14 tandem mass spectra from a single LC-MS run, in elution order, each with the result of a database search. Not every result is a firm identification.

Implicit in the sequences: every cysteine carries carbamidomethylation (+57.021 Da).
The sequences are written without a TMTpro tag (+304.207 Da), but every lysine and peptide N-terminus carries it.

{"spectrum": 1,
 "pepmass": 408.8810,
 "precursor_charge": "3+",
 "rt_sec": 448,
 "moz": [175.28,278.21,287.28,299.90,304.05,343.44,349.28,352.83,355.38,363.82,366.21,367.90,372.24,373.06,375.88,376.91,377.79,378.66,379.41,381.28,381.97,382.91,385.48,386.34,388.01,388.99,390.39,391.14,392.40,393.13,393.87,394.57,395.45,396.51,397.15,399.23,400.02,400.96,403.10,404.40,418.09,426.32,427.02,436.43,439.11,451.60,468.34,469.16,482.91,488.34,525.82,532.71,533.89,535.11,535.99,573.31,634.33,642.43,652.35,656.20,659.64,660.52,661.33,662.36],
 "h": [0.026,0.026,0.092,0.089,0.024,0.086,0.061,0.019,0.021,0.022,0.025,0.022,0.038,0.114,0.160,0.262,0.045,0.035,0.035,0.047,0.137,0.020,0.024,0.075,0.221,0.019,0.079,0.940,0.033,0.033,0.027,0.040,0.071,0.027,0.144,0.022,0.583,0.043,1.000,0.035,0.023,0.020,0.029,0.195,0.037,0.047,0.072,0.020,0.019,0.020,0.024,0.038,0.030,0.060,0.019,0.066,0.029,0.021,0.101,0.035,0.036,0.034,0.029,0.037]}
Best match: YPSHSSSR
Confidence: likely, 75%
Labelled peaks: y5^2 at 287.28; y3 at 349.28; precursor-H2O^3 at 403.10; y4 at 436.43; b1 at 468.34; b1 iso1 at 469.16; y5 at 573.31; b3 at 652.35

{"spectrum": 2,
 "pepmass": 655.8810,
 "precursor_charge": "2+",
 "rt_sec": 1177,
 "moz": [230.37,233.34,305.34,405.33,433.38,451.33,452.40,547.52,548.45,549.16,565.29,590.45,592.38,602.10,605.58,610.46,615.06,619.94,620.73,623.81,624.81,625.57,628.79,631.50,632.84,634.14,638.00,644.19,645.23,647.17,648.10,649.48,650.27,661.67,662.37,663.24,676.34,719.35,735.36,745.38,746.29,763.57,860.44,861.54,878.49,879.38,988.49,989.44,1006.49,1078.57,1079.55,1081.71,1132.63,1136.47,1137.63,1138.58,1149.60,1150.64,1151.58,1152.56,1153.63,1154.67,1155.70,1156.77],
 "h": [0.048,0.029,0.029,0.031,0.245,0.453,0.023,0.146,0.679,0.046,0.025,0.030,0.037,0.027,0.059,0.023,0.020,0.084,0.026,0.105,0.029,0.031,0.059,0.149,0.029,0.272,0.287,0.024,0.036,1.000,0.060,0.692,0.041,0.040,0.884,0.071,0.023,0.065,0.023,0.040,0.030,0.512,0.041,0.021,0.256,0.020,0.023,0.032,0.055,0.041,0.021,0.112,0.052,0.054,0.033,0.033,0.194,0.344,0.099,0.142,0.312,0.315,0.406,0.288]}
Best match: QDAGSPK
Confidence: toss-up, 40%
Labelled peaks: a1 at 405.33; b1 at 433.38; y1 at 451.33; y1 iso1 at 452.40; y2 or b2 at 548.45; precursor-H2O^2 at 647.17; b4 at 676.34; y5 at 763.57; y6 at 878.49; y6 iso1 at 879.38

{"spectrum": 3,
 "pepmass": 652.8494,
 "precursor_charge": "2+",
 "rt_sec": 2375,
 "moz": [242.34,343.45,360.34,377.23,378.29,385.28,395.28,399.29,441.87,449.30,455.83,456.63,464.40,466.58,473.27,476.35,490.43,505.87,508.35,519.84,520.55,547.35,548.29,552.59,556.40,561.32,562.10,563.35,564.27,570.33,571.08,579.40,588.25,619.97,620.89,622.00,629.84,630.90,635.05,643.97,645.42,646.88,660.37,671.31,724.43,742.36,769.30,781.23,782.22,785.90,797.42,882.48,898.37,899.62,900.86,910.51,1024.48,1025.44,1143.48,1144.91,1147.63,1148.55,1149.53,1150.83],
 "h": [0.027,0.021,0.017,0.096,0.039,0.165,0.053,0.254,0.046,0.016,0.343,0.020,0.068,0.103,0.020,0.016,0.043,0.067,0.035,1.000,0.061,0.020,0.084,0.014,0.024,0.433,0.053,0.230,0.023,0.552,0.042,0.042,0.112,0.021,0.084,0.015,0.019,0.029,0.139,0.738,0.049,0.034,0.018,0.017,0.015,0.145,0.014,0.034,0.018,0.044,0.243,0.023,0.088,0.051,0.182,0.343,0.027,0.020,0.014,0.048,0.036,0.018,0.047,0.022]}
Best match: no reliable match

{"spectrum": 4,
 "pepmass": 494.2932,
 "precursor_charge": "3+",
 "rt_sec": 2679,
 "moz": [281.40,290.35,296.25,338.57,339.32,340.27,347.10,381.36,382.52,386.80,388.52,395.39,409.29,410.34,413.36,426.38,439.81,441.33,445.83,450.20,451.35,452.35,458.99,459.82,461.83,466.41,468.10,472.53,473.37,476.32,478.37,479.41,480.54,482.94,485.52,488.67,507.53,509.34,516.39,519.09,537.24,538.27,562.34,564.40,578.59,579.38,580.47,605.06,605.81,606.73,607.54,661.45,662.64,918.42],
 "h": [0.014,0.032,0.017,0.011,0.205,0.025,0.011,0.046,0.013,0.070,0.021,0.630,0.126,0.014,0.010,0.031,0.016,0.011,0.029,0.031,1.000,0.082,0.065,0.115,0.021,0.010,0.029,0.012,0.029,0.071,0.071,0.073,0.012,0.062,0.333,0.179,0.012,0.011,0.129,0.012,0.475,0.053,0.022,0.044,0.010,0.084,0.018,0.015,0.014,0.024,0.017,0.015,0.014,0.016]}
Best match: no peptide assigned

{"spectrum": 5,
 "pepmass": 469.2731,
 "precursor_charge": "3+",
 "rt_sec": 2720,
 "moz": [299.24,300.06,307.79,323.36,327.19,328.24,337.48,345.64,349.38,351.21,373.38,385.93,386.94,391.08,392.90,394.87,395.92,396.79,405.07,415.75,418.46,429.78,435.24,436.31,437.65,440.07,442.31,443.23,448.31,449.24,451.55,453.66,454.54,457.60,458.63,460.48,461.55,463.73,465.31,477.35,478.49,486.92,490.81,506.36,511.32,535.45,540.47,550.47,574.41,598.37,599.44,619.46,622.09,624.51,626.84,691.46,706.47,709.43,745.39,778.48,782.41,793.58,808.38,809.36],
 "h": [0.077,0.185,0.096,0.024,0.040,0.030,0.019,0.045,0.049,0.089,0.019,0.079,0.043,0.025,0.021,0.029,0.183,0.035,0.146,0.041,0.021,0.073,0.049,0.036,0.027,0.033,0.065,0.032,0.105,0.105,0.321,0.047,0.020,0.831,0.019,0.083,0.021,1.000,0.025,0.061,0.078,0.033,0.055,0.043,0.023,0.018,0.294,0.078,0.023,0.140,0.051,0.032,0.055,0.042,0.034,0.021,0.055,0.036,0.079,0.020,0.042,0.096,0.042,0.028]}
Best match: MVSSVM[Oxidation]K
Confidence: likely, 70%
Labelled peaks: y2^2 at 300.06; b5-H2O^2 at 395.92; b5^2 at 405.07; y1 at 451.55; precursor-H2O^3 at 463.73; y2 at 598.37; y2 iso1 at 599.44; b4 at 709.43; b5 at 808.38; b5 iso1 at 809.36

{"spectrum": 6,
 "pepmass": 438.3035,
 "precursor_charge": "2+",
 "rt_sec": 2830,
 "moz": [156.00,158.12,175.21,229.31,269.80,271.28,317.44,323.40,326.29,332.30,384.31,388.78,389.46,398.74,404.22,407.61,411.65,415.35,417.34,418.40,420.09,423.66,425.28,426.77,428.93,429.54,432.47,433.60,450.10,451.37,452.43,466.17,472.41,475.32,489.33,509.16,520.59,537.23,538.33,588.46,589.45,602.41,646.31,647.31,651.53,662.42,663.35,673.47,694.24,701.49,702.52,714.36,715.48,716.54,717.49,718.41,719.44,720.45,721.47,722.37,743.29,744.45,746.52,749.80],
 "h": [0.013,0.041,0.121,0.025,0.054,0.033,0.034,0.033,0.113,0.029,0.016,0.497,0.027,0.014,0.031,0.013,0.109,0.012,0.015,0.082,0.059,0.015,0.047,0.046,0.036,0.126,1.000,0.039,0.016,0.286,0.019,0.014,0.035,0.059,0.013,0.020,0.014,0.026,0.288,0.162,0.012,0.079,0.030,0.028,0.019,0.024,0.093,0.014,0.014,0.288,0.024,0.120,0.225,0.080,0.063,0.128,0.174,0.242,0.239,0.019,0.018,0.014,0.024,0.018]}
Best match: no confident match

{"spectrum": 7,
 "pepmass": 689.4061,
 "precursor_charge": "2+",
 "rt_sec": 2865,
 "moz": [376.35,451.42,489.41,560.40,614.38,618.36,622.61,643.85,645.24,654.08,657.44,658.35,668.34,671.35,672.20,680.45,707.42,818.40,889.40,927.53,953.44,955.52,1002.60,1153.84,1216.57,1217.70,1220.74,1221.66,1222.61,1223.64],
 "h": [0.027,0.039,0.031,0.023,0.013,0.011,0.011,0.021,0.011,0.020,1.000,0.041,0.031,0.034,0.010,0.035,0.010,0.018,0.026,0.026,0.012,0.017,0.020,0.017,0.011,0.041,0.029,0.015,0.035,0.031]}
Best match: ALAM[Oxidation]GYK
Confidence: very likely, 90%
Modified residues: oxidation on M4
Formula: C50[13C]14H106N10[15N]4O16S
Matched intensity: 18%
Backbone bonds with an ion: 6 of 6
Labelled peaks: b1 at 376.35; y1 at 451.42; b2 at 489.41; b3 at 560.40; y2 at 614.38; y3 at 671.35; y3 iso1 at 672.20; precursor-H2O^2 at 680.45; b4 at 707.42; y5 at 889.40; b6 at 927.53; y6 at 1002.60

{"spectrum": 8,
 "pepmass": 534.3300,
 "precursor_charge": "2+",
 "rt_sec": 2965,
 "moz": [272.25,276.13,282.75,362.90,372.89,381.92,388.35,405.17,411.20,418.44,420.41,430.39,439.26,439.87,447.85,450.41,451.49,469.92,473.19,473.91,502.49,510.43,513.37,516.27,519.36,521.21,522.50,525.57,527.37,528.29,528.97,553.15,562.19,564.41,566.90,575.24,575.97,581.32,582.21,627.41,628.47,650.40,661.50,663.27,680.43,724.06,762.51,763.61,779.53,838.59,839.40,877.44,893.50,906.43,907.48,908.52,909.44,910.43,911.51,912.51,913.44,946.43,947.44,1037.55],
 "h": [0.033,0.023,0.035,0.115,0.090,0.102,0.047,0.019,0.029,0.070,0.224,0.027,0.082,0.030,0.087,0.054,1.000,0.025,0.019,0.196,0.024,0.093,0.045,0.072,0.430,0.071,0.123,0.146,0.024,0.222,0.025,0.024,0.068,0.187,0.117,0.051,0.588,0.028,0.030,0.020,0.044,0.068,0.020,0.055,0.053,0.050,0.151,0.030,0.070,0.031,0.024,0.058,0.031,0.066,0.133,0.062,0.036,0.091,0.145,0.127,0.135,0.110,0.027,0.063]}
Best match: LYVVGGR
Confidence: long shot, 25%
Runners-up: IYVVGGR [long shot, 25%]
Labelled peaks under the best match: y4 at 388.35; b1 at 418.44; precursor-H2O^2 at 525.57; b2 at 581.32; y6 at 650.40; b3 at 680.43; b4 at 779.53; b6 at 893.50

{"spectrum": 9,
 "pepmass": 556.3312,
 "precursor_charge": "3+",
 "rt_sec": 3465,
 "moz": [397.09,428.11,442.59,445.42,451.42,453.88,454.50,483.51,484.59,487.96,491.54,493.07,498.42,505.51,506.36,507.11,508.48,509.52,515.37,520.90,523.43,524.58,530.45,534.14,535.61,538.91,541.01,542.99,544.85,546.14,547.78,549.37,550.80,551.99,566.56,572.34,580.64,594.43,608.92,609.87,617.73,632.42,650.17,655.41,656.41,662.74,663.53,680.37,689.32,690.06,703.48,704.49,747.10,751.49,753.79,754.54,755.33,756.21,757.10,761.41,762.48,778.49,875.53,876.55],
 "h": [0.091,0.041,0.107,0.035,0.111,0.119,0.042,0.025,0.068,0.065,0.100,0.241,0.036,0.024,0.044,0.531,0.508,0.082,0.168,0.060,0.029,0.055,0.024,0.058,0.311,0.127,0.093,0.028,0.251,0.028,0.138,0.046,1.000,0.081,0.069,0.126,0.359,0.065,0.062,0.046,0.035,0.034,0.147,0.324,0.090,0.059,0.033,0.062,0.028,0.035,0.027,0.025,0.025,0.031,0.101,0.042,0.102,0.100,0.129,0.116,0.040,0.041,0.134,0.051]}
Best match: TILENHFGK
Confidence: toss-up, 60%
Labelled peaks: y4^2 at 397.09; y1 at 451.42; y5^2 at 453.88; b6^2 at 507.11; y2 at 508.48; y2 iso1 at 509.52; b7^2 at 580.64; b3 at 632.42; y3 at 655.41; y3 iso1 at 656.41; b4 at 761.41; b4 iso1 at 762.48; b5 at 875.53; b5 iso1 at 876.55

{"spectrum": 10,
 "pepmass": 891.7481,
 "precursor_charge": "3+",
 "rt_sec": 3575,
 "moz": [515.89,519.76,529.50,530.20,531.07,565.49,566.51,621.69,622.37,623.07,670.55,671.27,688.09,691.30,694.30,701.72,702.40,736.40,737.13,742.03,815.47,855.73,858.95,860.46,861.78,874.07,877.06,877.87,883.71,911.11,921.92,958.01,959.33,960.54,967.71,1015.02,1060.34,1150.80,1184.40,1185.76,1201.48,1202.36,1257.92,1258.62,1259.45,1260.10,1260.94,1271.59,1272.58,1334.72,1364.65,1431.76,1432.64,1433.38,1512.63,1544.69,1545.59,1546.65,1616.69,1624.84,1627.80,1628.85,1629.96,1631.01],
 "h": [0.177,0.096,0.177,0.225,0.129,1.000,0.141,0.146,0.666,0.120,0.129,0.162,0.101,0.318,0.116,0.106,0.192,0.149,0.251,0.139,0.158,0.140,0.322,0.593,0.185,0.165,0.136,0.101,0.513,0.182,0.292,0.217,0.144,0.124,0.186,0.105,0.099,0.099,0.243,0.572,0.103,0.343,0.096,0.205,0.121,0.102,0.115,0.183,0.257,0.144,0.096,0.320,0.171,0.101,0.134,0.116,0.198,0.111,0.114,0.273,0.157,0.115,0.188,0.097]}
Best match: ATGQVCHALCSPEGCWGPEPR
Confidence: likely, 70%
Labelled peaks: b8^2 at 565.49; b11-H2O^2 at 736.40; y15^2 at 877.06; b16^2 at 1060.34; y10 at 1184.40; b19^2 at 1201.48; y11 at 1271.59; y12 at 1431.76; y12 iso1 at 1432.64; y13 at 1544.69

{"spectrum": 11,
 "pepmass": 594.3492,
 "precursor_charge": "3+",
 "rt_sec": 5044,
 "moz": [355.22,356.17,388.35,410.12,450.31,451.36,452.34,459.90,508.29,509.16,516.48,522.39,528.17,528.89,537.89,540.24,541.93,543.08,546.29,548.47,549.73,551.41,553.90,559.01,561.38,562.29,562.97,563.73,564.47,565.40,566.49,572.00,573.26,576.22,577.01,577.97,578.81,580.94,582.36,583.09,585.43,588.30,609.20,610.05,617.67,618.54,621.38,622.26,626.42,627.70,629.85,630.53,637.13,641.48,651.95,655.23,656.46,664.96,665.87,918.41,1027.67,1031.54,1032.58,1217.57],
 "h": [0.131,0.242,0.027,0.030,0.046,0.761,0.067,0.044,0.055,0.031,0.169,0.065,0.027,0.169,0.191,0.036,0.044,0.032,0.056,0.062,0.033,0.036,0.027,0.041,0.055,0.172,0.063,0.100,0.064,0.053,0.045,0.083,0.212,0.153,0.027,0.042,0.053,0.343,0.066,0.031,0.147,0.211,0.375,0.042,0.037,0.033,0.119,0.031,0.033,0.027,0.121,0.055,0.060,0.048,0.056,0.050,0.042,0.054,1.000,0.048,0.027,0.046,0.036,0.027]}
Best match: QLENELEGLK
Confidence: very likely, 85%
Modified residues: only the fixed ones
Formula: C66[13C]14H135N15[15N]4O25
Matched intensity: 52%
Backbone bonds with an ion: 7 of 9
Labelled peaks: y1 at 451.36; y1 iso1 at 452.34; b5^2 at 459.90; b6^2 at 516.48; b2 at 546.29; y7^2 at 553.90; y2 at 564.47; b7-H2O^2 at 572.00; b7^2 at 580.94; precursor-H2O^3 at 588.30; b8^2 at 609.20; y3 at 621.38; y3 iso1 at 622.26; b9^2 at 665.87; b5 at 918.41; b6 at 1031.54; b6 iso1 at 1032.58; b8 at 1217.57

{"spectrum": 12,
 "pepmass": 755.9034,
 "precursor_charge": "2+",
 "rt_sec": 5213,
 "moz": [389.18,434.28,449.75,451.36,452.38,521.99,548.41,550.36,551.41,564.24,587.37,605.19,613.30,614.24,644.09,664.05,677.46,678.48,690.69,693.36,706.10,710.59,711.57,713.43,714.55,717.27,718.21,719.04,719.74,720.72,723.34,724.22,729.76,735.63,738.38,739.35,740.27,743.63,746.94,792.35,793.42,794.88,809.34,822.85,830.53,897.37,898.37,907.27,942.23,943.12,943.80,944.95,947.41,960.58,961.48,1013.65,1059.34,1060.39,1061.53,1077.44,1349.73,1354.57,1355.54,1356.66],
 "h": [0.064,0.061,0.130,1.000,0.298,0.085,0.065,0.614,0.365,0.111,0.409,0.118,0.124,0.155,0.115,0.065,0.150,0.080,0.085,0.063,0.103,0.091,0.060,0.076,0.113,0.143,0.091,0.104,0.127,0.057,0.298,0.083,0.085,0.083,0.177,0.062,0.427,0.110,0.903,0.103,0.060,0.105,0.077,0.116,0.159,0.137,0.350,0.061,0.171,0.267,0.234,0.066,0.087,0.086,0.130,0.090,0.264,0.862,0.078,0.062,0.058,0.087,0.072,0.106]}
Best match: unassigned

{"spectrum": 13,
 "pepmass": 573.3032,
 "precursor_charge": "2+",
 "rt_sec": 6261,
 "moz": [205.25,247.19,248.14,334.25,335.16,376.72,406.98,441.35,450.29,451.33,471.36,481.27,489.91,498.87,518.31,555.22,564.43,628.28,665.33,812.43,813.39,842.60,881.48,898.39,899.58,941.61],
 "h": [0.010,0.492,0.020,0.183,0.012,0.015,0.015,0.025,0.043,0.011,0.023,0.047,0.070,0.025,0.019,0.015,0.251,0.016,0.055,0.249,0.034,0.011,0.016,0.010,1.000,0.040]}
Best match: none found

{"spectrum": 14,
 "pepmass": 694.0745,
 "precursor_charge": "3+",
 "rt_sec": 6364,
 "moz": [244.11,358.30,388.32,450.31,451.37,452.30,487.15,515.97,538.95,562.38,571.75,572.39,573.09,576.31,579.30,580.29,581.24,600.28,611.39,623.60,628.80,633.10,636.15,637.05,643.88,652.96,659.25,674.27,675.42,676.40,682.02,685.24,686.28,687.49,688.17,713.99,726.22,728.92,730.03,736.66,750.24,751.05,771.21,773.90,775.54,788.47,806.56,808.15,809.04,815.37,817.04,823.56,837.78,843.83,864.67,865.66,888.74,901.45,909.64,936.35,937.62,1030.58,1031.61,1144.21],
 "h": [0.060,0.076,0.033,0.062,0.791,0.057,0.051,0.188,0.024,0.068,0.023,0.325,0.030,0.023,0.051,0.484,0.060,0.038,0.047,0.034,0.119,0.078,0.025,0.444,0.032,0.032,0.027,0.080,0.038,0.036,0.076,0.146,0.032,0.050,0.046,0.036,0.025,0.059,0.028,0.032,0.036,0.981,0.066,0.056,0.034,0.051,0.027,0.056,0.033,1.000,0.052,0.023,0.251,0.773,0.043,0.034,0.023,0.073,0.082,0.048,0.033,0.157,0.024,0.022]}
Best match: QIEILELEDLEK
Confidence: very likely, 95%
Modified residues: only the fixed ones
Formula: C81[13C]14H160N16[15N]4O30
Matched intensity: 61%
Backbone bonds with an ion: 7 of 11
Labelled peaks: y1 at 451.37; y1 iso1 at 452.30; b6^2 at 515.97; y2-H2O at 562.38; b7^2 at 572.39; y2 at 580.29; y2 iso1 at 581.24; b8^2 at 637.05; b9-H2O^2 at 685.24; b10^2 at 751.05; b4 at 788.47; b11^2 at 815.37; b5 at 901.45; y5 at 937.62; b6 at 1030.58; b6 iso1 at 1031.61

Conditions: This sample is of Homo sapiens origin. The study maps ERK-dependent protein and phosphosite changes in KRAS mutant pancreatic cancer cell lines treated with the selective ERK1/2 inhibitor SCH772984 or DMSO for 1 and 24 h. Each cell line forms one TMTpro 16-plex set (quadruplicates per condition and time), fractionated by high-pH reversed phase and analysed for global proteome and Fe-NTA/TiO2-enriched phosphoproteome. Urea lysis, reduction/alkylation, LysC/trypsin digestion, TMTpro 16-plex labelling, high-pH RP fractionation (24 proteome fractions; Fe-NTA then TiO2 phosphoenrichment), nanoLC C18 120 min on Orbitrap Fusion Lumos, SPS-MS3 for proteome, HCD MS2 for phosphoproteome. Sample conditions: material: cultured cells; health: pancreatic ductal adenocarcinoma (KRAS mutant); extract: total peptides (global proteome); multiplexed conditions: SCH772984 1 uM vs vehicle (DMSO), 1 h and 24 h; fraction: 16. enzyme=trypsin. Note that the data were acquired on Orbitrap Fusion Lumos with CID fragmentation. MS2 resolution: low (0.5 m/z tolerance).